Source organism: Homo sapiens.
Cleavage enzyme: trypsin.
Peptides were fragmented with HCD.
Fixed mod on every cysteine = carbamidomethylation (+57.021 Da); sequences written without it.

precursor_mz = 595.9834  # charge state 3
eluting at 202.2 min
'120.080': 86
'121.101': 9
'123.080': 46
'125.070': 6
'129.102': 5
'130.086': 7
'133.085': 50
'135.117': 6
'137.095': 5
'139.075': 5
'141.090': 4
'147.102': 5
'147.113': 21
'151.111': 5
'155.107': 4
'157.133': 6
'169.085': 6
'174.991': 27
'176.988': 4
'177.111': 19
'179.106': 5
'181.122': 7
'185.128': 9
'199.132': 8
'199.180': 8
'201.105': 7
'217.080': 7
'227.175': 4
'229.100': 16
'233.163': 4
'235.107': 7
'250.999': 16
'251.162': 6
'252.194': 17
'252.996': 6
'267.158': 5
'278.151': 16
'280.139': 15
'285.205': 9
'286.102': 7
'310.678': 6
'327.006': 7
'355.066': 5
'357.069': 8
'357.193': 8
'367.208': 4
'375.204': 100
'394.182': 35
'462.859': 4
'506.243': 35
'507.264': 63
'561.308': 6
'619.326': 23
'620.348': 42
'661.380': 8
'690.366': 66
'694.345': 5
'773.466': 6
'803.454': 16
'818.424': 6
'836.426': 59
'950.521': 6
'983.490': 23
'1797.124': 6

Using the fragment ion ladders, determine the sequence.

With a charge of 3+, the precursor at m/z 595.9834 amounts to 1784.928 Da as a neutral molecule.

y ions: C-terminus first, starting mass water plus a proton (19.018):
y1 147.113: +128.095 = K
y2 278.151: +131.038 = M
y3 375.204: +97.053 = P
y4 506.243: +131.039 = M
y5 619.326: +113.083 = L/I
y6 690.366: +71.040 = A
y7 803.454: +113.088 = L/I
y8 950.521: +147.067 = F
MH+ - last y ion: 835.41 = a gap of unknown composition

b ladder from the N-terminus, baseline proton = 1.007:
b? 280.139: +279.132 = a gap of unknown composition
b? 394.182: +114.043 = N
b? 507.264: +113.082 = L/I
b? 620.348: +113.084 = L/I
b? 836.426: +216.078 = maybe D + T, or E + S; order not shown
b? 983.490: +147.064 = F

That gives {279.132}NLL{216.078}FLALMPMK; these steps do not settle the rest. Mass does not tell L from I, so L stands for either.

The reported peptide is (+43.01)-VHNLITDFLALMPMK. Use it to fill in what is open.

(+43.01)-VH accounts for the 279.132 gap (calc. 279.133).
TD accounts for the 216.078 gap (calc. 216.075).
Peptide mass: 1784.932 Da (calculated).

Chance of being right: 99%
Fragment ions: imm. F = 120.08; y1-18 = 129.10; y1-17 = 130.09; y1 = 147.11; int(LA-28) = 157.13; int(LA) = 185.13; int(LI-28) = 199.18; int(MP-28) = 201.11; int(TD) = 217.08; int(LI) = 227.18; int(MP) = 229.10; y2 = 278.15; b2 = 280.14; b5^2+ = 310.68; y3-18 = 357.19; y3 = 375.20; b3 = 394.18; y4 = 506.24; b4 = 507.26; y5 = 619.33; b5 = 620.35; y6 = 690.37; y7 = 803.45; b7 = 836.43; y8 = 950.52; b8 = 983.49